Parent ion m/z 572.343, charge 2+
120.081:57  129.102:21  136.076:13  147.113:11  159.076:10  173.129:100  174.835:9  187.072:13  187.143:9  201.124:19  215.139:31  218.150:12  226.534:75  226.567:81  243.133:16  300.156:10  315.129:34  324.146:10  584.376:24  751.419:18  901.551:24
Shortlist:
  LEGFLGPLVAK [firm]
Modified residues: none; Molecular formula: C55H90N12O14; Calculated mass: 1142.6699 Da; Cleavages seen: 5 of 10; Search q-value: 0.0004; From protein: Delta-aminolevulinic acid dehydratase (FOMPIDRAFT_1153232, S8F668); Order taken from the database: L1-E2, F4-L5, G6-V9
Annotation: 120.081 F immonium, 129.102 y1-H2O, 147.113 y1, 201.124 y2-NH3, 215.139 a2, 218.150 y2, 243.133 b2, 300.156 b3, 584.376 y6, 901.551 y9

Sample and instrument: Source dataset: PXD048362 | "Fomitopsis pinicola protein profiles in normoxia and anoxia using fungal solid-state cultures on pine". The sample was prepared from Fomitopsis pinicola. Proteins run briefly into SDS-PAGE, excised as a single band, trypsin digested; peptides analysed by LC-MS/MS on an Orbitrap (Q-Exactive HF / Exploris 480). Digestion enzyme: trypsin. Mass spectrometer: Orbitrap Exploris 480.